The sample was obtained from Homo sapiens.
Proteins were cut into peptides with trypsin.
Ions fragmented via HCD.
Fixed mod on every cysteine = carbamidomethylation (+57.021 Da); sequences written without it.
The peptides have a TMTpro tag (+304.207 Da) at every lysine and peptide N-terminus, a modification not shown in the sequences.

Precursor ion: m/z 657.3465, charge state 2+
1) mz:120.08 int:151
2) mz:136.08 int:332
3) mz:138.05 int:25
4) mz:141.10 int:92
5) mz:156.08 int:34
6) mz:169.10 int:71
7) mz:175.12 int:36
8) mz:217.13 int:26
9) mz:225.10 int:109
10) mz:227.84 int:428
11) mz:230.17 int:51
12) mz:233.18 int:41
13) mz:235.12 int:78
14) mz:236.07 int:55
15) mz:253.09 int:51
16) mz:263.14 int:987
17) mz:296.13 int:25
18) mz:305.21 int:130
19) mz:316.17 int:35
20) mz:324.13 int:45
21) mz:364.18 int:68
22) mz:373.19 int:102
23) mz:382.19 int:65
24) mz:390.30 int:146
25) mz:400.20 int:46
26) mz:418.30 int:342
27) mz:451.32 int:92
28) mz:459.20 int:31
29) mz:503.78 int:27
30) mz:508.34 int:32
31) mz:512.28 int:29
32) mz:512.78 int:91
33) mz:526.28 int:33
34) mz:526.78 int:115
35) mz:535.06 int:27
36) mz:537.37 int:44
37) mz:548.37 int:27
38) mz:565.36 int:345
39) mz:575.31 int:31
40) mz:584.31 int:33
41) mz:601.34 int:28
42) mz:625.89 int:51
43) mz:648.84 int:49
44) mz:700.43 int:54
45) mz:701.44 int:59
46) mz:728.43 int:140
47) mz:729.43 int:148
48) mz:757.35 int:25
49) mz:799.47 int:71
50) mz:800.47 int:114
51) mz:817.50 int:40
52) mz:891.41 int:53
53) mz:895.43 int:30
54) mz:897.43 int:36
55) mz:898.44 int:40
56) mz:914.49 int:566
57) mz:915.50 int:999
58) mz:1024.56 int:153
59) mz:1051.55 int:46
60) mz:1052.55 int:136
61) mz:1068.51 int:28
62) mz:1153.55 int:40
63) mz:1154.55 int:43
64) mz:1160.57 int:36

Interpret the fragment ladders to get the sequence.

A neutral mass of 1312.678 Da follows from the precursor at m/z 657.3465 with charge 2+.

b ions in order from the N-terminus, measured from a proton (1.007):
b1 418.30: +417.29 = L/I with the terminal +304.21
b2 565.36: +147.06 = F
b3 728.43: +163.07 = Y
b4 799.47: +71.04 = A
b5 914.49: +115.02 = D
b6 1051.55: +137.06 = H
Delta mass, final b ion to full peptide (MH+ minus water): 244.13 = perhaps F + P, or L/I + M (order unknown)

Partial sequence: LFYADH[244.13]. L = Leu or Ile.

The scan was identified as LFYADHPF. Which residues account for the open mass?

244.13 Da is PF, whose residues add up to 244.121.
The peptide's calculated mass is 1312.678 Da.

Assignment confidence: confident
Fragment assignments: 263.14 = y2, 400.20 = y3, 418.30 = b1, 565.36 = b2, 728.43 = b3, 799.47 = b4, 914.49 = b5, 1051.55 = b6, 526.28 = b6++, 382.19 = y3-H2O, 390.30 = a1, 537.37 = a2, 700.43 = a3, 225.10 = DH-CO internal, 235.12 = HP internal, 253.09 = DH internal, 324.13 = ADH internal, 120.08 = immonium F, 136.08 = immonium Y, 305.21 = cleaved tag